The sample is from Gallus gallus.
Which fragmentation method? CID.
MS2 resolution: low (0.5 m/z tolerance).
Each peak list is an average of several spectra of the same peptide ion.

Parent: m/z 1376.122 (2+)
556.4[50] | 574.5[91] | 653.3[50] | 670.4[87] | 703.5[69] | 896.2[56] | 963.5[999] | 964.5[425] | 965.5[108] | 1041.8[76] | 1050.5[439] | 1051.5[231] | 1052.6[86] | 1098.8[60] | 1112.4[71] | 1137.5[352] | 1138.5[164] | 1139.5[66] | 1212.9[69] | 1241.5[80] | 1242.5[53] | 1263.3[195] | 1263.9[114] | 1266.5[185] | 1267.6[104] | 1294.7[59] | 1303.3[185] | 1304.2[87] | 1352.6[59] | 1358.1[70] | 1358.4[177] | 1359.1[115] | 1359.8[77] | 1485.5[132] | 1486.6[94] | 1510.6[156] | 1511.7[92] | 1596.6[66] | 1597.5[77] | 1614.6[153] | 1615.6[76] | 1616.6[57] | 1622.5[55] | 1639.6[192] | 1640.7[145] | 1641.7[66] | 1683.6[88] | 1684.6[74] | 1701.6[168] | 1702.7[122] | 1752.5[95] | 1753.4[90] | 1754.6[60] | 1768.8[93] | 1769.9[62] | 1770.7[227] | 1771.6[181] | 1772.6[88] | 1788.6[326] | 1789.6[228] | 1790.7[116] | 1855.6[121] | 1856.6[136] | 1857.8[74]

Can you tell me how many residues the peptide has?
24 residues in total.

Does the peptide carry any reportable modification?
No modification to report.

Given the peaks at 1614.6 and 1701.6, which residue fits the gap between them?
The peaks are 87.0 apart, matching serine (S) with residue mass 87.0.

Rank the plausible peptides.
IITEVNPESEEEDESSPYEDIQAK (0.99)

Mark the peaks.
b6-NH3 at 653.3; b6 at 670.4; y8 at 963.5; y8 isotope at 964.5; y18++ at 1041.8; y9 at 1050.5; y9 isotope at 1051.5; b10 at 1112.4; y10 at 1137.5; y10 isotope at 1138.5; y21++ at 1212.9; b11 at 1241.5; b11 isotope at 1242.5; y11 at 1266.5; y11 isotope at 1267.6; b12-H2O at 1352.6; b13 at 1485.5; b13 isotope at 1486.6; y13 at 1510.6; y13 isotope at 1511.7; b14-H2O at 1596.6; b14-NH3 at 1597.5; b14 at 1614.6; b14 isotope at 1615.6; y14-NH3 at 1622.5; y14 at 1639.6; y14 isotope at 1640.7; b15-H2O at 1683.6; b15 at 1701.6; b15 isotope at 1702.7; y15 at 1768.8; y15 isotope at 1769.9; b16-H2O at 1770.7; b16-H2O isotope at 1771.6; b16 at 1788.6; b16 isotope at 1789.6; y16 at 1855.6; y16 isotope at 1856.6

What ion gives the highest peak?
The peak at m/z 963.5 belongs to y8, i.e. the last 8 residues (PYEDIQAK), charge 1+.

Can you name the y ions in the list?
y8, y9, y10, y11, y13, y14, y15, y16, y18 and y21.

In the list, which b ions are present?
b6, b10, b11, b13, b14, b15 and b16.

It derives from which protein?
Vitellogenin-2 (VTG2, P02845), residues 1056 to 1079.